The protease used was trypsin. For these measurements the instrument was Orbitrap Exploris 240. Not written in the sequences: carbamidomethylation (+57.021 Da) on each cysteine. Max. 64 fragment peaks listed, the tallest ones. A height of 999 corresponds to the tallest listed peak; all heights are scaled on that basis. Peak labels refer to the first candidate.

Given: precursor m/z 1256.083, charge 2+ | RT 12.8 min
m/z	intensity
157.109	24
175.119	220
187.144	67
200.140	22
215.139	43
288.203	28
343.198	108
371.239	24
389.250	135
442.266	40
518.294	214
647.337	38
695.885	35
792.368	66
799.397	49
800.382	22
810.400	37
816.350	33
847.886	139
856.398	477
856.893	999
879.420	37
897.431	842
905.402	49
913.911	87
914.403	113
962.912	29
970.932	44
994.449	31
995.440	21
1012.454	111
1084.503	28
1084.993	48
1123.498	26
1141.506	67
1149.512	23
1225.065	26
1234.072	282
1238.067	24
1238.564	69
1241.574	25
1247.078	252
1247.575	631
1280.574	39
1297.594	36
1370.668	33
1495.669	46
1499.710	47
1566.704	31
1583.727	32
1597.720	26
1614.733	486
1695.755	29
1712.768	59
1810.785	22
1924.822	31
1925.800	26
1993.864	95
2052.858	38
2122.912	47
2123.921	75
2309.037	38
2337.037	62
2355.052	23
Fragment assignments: 175.119: y1 +R; 288.203: y2 +I; 389.250: y3 +T; 518.294: y4 +E; 647.337: y5 +E; 810.400: y6 +Y; 897.431: y7 +S; 1012.454: y8 +D; 1141.506: y9 +E; 1297.594: y10 +R; 1583.727: y13 +ASQ; 792.368: y13(2+); 1712.768: y14 +Q(+0.98); 856.893: y14(2+); 914.403: y15(2+) +D; 1084.993: y18(2+) +VQN; 215.139: b2 +TL; 343.198: b3 +Q; 442.266: b4 +V; 799.397: b7 +QND; 1370.668: b12; 1499.710: b13 +E; 1614.733: b14 +D; 1993.864: b17 +SYE; 2122.912: b18 +E; 2337.037: b20 +TI; 157.109: y1-18; 371.239: y3-18; 879.420: y7-18; 994.449: y8-18; 995.440: y8-17; 1123.498: y9-18; 1280.574: y10-17; 1495.669: y12-17; 1566.704: y13-17; 1695.755: y14-17; 847.886: y14-18(2+); 1810.785: y15-17; 905.402: y15-18(2+); 1924.822: y16-17; 962.912: y16-17(2+); 2052.858: y17-17; 1597.720: b14-17; 187.144: a2; 1247.078: parent-18(2+); 1247.575: parent-17(2+); 2123.921: b18 M+1
Putative peptide: TLQVQNDQ(+0.98)ASQREDSYEETIR (firm, 99%)
Modifications: deamidation on Q8
Molecular formula: C102H163N31O43
Theoretical neutral mass: 2510.1521 Da
Share of listed intensity explained: 82%
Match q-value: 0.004
Neutral mass: 2510.151 Da
Order not shown by the fragments: T1-L2, Q5-N6, A9-Q11